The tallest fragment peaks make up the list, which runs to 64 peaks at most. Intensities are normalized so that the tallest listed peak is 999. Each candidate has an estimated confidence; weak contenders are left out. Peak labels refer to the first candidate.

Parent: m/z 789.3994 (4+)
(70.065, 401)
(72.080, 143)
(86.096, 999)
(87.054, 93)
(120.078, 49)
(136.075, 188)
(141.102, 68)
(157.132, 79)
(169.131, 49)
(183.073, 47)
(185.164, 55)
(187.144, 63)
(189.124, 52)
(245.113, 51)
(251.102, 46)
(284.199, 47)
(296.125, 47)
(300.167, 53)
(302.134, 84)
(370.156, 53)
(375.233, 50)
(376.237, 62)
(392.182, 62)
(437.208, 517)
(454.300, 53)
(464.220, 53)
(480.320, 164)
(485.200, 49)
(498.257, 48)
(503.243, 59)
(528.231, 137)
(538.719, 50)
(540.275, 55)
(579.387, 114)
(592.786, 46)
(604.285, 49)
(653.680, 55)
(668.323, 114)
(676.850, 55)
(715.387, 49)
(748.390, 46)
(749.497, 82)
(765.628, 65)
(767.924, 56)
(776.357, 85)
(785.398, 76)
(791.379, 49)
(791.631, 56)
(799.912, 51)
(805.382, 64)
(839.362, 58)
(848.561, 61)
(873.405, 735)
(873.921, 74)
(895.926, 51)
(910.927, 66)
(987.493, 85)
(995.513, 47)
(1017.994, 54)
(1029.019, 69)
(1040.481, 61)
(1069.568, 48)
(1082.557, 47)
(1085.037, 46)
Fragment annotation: {"y3": 375.23, "y7": 776.36, "y8": 873.41, "y8²⁺": 437.21, "b3": 284.20, "b5": 480.32, "b6": 579.39, "b8": 749.50, "b9": 848.56, "y10-NH3": 1082.56, "VDS internal": 302.13, "DYI internal": 392.18, "PESVD internal": 528.23, "immonium P": 70.07, "immonium V": 72.08, "immonium L/I": 86.10, "immonium N": 87.05, "immonium Y": 136.08}
Top hit: LGIPVVGIVDSNNSPESVDYIIPGNDDSIR (confidence 90%)
Molecular formula: C137H220N36O49
Theoretical neutral mass: 3153.5830 Da
Precursor mass error: -4.6 ppm
Bond coverage: 8 of 29
Source protein: Small ribosomal subunit protein uS2 (rpsB, G4T1V4)
Organism: Methylotuvimicrobium alcaliphilum
Precursor neutral mass: 3153.568 Da

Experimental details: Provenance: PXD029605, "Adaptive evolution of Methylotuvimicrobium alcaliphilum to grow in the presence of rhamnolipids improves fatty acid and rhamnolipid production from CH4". Organism of origin: Methylotuvimicrobium alcaliphilum 20Z. Sample conditions: material: cells; medium: Pi medium with methane. The enzyme used for digestion was trypsin. The instrument in this experiment was 6550 iFunnel Q-TOF LC/MS.